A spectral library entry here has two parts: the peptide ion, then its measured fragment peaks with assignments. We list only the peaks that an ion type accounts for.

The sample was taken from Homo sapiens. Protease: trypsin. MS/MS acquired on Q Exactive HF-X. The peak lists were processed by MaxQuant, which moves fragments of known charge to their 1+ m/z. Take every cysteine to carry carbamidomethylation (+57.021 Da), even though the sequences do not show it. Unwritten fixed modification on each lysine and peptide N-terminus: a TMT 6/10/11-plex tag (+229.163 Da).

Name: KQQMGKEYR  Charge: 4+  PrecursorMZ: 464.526
136.076   28% immonium Y | 158.093   16% y1-NH3 | 175.119   56% y1 | 230.171   100% tag ion | 321.157   10% y2-NH3 |
338.183   98% y2 | 559.435   33% a1 | 587.430   13% b1 | 687.493   17% a2 | 715.488   20% b2 |
815.553   20% a3 | 843.547   30% b3 | 1268.664   9% y8 | 1360.873   25% a6 | 1388.865   30% b6
How sure: confident

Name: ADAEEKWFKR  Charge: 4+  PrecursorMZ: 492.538
102.055   14% immonium E | 120.081   38% immonium F | 158.093   11% y1-NH3 | 159.092   20% immonium W | 175.119   61% y1 |
230.171   100% tag ion | 301.208   9% b1 | 416.235   31% b2 | 487.275   17% b3 | 616.312   13% b4 |
662.419   8% y3-NH3 | 1074.623   9% a6 | 1102.618   24% b6 | 1222.785   13% y5 | 1351.828   12% y6
How sure: confident

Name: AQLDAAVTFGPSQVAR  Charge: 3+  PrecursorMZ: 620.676
120.081   44% immonium F | 175.119   24% y1 | 230.171   76% tag ion | 242.114   11% GPS internal | 429.267   25% b2 |
560.316   11% y5 | 657.377   100% b4 | 714.391   50% y7 | 728.416   69% b5 | 799.454   59% b6 |
861.461   23% y8 | 962.508   19% y9
How sure: confident